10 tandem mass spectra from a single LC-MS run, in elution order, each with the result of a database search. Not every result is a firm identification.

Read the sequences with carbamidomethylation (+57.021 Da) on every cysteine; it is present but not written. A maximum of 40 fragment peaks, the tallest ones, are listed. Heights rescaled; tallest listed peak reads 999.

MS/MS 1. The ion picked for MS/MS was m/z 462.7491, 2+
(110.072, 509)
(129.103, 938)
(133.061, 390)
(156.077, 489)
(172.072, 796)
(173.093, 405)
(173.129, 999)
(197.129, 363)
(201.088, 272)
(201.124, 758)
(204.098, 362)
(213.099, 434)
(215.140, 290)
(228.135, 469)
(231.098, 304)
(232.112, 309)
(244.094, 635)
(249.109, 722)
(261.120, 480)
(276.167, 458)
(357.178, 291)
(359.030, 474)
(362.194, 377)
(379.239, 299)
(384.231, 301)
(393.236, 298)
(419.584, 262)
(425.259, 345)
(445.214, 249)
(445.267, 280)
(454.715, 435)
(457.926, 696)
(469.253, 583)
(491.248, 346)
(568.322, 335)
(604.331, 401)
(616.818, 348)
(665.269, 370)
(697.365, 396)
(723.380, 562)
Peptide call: LNEVAGKHG
Certainty: 99%
Alternative assignments: none
Bond coverage: 4 of 8 | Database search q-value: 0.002
Ions assigned: 110.07 H immonium, 213.10 y2, 228.14 b2, 357.18 b3, 469.25 y5, 568.32 y6, 697.37 y7

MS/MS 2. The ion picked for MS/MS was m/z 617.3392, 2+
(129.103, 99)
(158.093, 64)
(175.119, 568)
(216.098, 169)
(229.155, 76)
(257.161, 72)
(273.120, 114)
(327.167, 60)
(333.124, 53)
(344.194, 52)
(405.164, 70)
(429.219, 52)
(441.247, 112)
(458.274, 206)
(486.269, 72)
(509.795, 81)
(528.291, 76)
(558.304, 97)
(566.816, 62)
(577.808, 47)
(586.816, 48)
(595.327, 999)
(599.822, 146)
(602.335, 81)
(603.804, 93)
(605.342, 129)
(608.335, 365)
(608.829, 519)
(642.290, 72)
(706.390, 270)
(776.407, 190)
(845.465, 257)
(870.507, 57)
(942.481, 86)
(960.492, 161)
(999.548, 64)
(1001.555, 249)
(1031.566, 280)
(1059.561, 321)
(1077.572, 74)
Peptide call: TNGVRTFPSVR
Certainty: 99%
Alternative assignments: none
Bond coverage: 8 of 10 | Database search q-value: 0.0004
Ions assigned: 158.09 y1-NH3, 175.12 y1, 216.10 b2, 257.16 y2-NH3, 273.12 b3, 344.19 y3-NH3, 441.25 y4-NH3, 458.27 y4, 509.80 y9^2+, 528.29 b5, 558.30 y10-NH3^2+, 566.82 y10^2+, 605.34 y5, 608.34 prec-H2O^2+, 608.83 prec-NH3^2+, 706.39 y6, 776.41 b7, 845.47 y7-NH3, 942.48 b9-H2O, 960.49 b9, 1001.56 y9-NH3, 1031.57 a10, 1059.56 b10

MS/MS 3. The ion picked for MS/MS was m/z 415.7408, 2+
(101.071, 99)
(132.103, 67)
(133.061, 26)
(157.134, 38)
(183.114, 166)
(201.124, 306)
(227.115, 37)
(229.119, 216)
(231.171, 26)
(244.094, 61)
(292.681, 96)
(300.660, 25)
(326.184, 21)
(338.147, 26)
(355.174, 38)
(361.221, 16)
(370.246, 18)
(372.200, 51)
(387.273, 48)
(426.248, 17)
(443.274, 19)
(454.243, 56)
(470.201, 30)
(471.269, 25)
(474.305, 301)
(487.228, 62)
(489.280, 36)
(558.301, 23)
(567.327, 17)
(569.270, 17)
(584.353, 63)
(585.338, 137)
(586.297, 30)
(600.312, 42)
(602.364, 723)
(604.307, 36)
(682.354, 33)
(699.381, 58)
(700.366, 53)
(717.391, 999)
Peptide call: IDQSRVL
Certainty: 99%
Alternative assignments: none
Bond coverage: 6 of 6 | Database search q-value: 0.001
Ions assigned: 101.07 Q immonium, 132.10 y1, 201.12 a2, 229.12 b2, 231.17 y2, 244.09 int. DQ, 292.68 y5-H2O^2+, 300.66 b5^2+, 370.25 y3-NH3, 372.20 int. QSR, 387.27 y3, 471.27 int. QSRV, 474.31 y4, 487.23 int. DQSR, 584.35 y5-H2O, 585.34 y5-NH3, 600.31 b5, 602.36 y5, 682.35 b6-NH3, 699.38 b6, 700.37 y6-NH3, 717.39 y6

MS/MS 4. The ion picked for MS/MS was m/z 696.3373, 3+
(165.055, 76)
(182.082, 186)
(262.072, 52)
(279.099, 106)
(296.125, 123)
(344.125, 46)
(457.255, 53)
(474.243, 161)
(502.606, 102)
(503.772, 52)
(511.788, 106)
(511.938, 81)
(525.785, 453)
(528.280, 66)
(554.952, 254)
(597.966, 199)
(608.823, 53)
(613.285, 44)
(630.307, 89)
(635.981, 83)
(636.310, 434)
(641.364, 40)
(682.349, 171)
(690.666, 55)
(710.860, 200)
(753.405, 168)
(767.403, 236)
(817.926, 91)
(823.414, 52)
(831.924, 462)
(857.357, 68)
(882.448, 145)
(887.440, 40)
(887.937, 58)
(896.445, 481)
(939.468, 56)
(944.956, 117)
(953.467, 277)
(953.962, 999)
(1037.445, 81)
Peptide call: RPRFSPATHPSEGLEENY
Certainty: 90%
Alternative assignments: none
Bond coverage: 8 of 17 | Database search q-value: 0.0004
Ions assigned: 182.08 y1, 279.10 y2-NH3, 296.13 y2, 457.26 b8^2+, 525.79 b9^2+, 608.82 b11-H2O^2+, 613.29 int. PSEGLE, 682.35 b12^2+, 690.67 prec-NH3^3+, 710.86 b13^2+, 767.40 b14^2+, 823.41 b15-NH3^2+, 831.92 b15^2+, 887.44 b16-H2O^2+, 887.94 b16-NH3^2+, 896.45 b16^2+, 944.96 b17-NH3^2+, 953.47 b17^2+, 1037.45 y9

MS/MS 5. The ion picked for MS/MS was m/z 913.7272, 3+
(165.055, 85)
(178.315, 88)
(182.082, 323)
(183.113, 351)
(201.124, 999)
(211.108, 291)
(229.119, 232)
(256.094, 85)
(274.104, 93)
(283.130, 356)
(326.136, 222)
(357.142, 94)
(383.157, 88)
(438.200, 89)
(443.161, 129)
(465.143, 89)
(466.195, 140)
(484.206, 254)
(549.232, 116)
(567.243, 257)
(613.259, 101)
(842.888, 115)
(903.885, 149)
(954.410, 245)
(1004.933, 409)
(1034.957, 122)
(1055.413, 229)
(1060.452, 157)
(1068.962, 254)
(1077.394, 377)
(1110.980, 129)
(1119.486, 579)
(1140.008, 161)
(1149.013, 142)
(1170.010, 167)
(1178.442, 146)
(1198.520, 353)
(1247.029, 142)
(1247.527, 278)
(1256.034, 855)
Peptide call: EVDGTTQTTGIENSKTPQNSADCTY with a sodium ion in place of a proton (+21.982 Da) (unlocalised)
Certainty: 90%
Alternative assignments: none
Ions assigned: 182.08 y1, 201.12 a2, 211.11 b2-H2O, 229.12 b2, 256.09 int. DGT-H2O, 274.10 int. DGT, 283.13 y2, 326.14 b3-H2O, 383.16 b4-H2O, 443.16 y3, 484.21 b5-H2O, 903.89 y16^2+, 954.41 y17^2+, 1004.93 y18^2+, 1060.45 y19-NH3^2+, 1068.96 y19^2+, 1077.39 y9, 1110.98 y20-NH3^2+, 1119.49 y20^2+, 1140.01 b22-H2O^2+, 1149.01 b22^2+, 1170.01 y21^2+, 1178.44 y10, 1198.52 y22^2+, 1247.03 y23-H2O^2+, 1247.53 y23-NH3^2+, 1256.03 y23^2+

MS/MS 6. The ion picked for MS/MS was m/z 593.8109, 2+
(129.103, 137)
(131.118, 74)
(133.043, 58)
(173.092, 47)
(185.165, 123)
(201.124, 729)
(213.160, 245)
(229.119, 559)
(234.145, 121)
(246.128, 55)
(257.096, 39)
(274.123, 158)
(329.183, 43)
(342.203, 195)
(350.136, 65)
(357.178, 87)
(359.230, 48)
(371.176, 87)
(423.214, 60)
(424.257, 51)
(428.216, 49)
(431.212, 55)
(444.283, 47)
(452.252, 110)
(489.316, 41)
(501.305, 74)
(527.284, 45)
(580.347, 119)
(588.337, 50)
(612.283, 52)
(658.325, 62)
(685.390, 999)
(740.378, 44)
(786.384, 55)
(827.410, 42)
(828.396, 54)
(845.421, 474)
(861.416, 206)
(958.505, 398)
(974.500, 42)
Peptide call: DILCPSGPIKS
Certainty: 99%
Alternative assignments: none
Bond coverage: 7 of 10 | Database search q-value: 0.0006
Ions assigned: 133.04 C(cam) immonium, 201.12 a2, 229.12 b2, 234.15 y2, 246.13 int. LC-CO, 274.12 int. LC, 342.20 b3, 371.18 int. LCP, 423.21 y8^2+, 444.28 y4, 452.25 int. PSGPI, 501.31 y5, 580.35 int. PSGPIK, 588.34 y6, 685.39 y7, 827.41 y8-H2O, 828.40 y8-NH3, 845.42 y8, 958.51 y9

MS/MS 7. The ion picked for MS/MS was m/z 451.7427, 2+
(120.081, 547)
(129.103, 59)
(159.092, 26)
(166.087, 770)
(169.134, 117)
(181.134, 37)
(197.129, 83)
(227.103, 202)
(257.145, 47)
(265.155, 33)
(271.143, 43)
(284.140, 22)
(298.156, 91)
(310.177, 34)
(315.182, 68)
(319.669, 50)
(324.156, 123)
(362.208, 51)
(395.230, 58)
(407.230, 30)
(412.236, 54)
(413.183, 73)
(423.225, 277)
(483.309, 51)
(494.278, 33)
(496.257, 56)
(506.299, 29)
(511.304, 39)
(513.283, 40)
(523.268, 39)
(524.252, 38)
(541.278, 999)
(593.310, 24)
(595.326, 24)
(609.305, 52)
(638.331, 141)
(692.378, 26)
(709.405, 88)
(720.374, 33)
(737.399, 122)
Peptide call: KWPEPVF
Certainty: 99%
Alternative assignments: none
Bond coverage: 5 of 6 | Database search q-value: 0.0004
Ions assigned: 120.08 F immonium, 159.09 W immonium, 166.09 y1, 169.13 int. PV-CO, 197.13 int. PV, 227.10 int. PE, 265.16 y2, 271.14 b4^2+, 284.14 int. WP, 298.16 b2-NH3, 315.18 b2, 319.67 b5^2+, 324.16 int. PEP, 362.21 y3, 412.24 b3, 413.18 int. WPE, 423.23 int. PEPV, 513.28 a4, 523.27 b4-H2O, 524.25 b4-NH3, 541.28 b4, 638.33 b5, 709.41 a6, 720.37 b6-NH3, 737.40 b6

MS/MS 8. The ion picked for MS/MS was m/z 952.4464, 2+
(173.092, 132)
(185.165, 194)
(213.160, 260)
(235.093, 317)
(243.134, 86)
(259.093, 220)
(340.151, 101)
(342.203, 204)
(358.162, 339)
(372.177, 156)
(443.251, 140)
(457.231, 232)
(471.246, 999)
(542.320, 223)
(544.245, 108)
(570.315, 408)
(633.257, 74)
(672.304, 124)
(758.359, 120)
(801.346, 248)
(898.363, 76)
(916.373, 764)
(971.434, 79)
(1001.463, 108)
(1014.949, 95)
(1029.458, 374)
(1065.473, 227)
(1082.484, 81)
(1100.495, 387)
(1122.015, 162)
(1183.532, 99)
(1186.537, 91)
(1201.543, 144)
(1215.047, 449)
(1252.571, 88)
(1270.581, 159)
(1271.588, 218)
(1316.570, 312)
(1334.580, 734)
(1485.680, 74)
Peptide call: VIEEVPGELM(+15.99)QEDLATD
Certainty: 80%
Alternative assignments: VIEEVP(+15.99)GELMQEDLATD, probability 10%
The doubt is over which residue is modified.
Ions assigned (best match): 185.17 a2, 213.16 b2, 235.09 y2, 340.15 int. EEV-H2O, 342.20 b3, 358.16 int. EEV, 372.18 int. IEE, 443.25 a4, 471.25 b4, 542.32 a5, 544.25 int. PGELM(+15.99), 570.32 b5, 672.30 int. PGELM(+15.99)Q, 1270.58 y12-CH4SO, 1271.59 y12-CH4SO 13C, 1316.57 y12-H2O, 1334.58 y12, 1485.68 b13

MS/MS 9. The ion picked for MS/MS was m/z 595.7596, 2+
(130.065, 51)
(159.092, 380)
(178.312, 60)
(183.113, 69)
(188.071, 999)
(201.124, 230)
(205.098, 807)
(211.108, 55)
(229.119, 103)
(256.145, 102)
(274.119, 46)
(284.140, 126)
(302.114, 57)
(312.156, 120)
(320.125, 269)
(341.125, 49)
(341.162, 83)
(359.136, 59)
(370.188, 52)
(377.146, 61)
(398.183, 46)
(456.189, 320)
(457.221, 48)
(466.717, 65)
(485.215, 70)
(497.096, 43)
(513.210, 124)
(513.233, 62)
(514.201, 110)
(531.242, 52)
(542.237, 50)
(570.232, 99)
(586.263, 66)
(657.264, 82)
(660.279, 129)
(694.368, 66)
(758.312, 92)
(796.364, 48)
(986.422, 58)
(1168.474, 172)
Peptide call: EVTSGGPWGDW
Certainty: 99%
Alternative assignments: none
Bond coverage: 5 of 10 | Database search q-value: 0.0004
Ions assigned: 159.09 W immonium, 201.12 a2, 205.10 y1, 211.11 b2-H2O, 229.12 b2, 256.15 int. PW-CO, 284.14 int. PW, 302.11 y2-H2O, 312.16 b3-H2O, 320.13 y2, 341.16 int. GPW, 359.14 y3-H2O, 377.15 y3, 398.18 int. GGPW, 456.19 int. PWGD, 513.23 b6-H2O, 531.24 b6, 660.28 y5, 796.36 b8-H2O, 986.42 b10

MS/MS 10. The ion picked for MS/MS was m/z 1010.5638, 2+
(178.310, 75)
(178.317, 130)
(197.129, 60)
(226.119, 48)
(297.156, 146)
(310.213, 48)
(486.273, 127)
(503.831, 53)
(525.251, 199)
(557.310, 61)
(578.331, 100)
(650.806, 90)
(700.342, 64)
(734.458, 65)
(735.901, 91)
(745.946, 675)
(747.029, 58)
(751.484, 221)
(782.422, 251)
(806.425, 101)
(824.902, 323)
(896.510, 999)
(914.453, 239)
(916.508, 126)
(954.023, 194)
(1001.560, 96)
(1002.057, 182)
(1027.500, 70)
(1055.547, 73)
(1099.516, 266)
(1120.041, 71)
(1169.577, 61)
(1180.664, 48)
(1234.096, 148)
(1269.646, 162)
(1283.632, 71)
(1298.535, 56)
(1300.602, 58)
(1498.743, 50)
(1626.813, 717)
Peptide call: LDVSDNQLERVPPVIRGL
Certainty: 90%
Alternative assignments: none
Bond coverage: 6 of 17 | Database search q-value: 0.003
Ions assigned: 197.13 int. VP, 310.21 int. PVI, 503.83 y9^2+, 734.46 y7-NH3, 745.95 y13^2+, 751.48 y7, 896.51 y16^2+, 916.51 b16^2+, 954.02 y17^2+, 1001.56 prec-H2O^2+, 1002.06 prec-NH3^2+, 1269.65 b11

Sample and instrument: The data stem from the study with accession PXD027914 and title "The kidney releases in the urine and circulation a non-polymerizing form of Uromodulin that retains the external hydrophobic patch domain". The sample was sourced from Homo sapiens. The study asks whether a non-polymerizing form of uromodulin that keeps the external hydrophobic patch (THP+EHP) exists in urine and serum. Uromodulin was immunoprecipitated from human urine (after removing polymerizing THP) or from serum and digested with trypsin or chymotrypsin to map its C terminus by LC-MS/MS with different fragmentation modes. Sample conditions: method: Orbitrap Fusion Lumos, chymotrypsin digest, EThcD. Proteins were cut into peptides with chymotrypsin. Fragmentation used: HCD.